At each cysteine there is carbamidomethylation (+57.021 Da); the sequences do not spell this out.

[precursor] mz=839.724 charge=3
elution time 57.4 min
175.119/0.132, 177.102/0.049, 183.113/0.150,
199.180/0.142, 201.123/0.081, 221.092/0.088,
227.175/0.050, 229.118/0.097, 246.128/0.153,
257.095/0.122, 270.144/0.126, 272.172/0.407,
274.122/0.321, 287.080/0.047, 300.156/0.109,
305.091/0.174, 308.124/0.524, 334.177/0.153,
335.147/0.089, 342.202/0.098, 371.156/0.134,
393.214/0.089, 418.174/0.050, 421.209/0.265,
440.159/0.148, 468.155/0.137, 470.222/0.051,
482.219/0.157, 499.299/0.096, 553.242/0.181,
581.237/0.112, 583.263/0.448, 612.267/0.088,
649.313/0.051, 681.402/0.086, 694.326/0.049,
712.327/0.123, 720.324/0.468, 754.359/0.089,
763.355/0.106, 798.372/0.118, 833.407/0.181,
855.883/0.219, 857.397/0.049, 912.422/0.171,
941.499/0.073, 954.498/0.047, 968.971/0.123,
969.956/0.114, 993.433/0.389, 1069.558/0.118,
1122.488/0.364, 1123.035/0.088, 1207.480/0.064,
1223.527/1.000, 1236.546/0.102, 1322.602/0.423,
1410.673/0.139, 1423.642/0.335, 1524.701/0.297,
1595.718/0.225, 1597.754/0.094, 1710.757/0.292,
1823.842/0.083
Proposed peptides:
1. LCSGYLIDATTVTECLHTFCR, 99%
Modified residues: only the fixed ones | Intensity explained: 75% | Cleavages seen: 17 of 20 | From protein: Polycomb group RING finger protein 3 (PCGF3, Q3KNV8) | Location: 19-39 | Precursor neutral mass: 2516.150 Da | Stretches of unproven order: L1-C2, S3-G4, A9-T10
Fragment annotation: 175.119: y1, 335.147: y2, 482.219: y3, 583.263: y4, 720.324: y5, 833.407: y6, 993.433: y7, 1122.488: y8, 1223.527: y9, 612.267: y9++, 1322.602: y10, 1423.642: y11, 712.327: y11++, 1595.718: y13, 798.372: y13++, 1710.757: y14, 855.883: y14++, 1823.842: y15, 912.422: y15++, 968.971: y16++, 274.122: b2, 418.174: b4, 581.237: b5, 694.326: b6, 246.128: a2, 553.242: a5, 183.113: TV-H2O internal, 199.180: LI-CO internal, 201.123: TV internal, 221.092: GY internal, 227.175: LI internal, 229.118: ID internal, 287.080: CSG-H2O internal, 300.156: IDA internal, 305.091: CSG internal, 308.124: SGY internal, 334.177: GYL internal, 342.202: LID internal, 421.209: SGYL internal, 468.155: CSGY internal

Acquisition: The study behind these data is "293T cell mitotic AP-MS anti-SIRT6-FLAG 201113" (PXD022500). The sample was obtained from Homo sapiens. Experimental condition: strain: HEK293T; material: cells; treatment: paclitaxel (mitotic arrest); time: mitosis; medium: DMEM with 10% fetal bovine serum; extract: anti-FLAG immunoprecipitation, in-gel digest. The protease here was trypsin. Data were collected with HCD fragmentation on Q Exactive HF.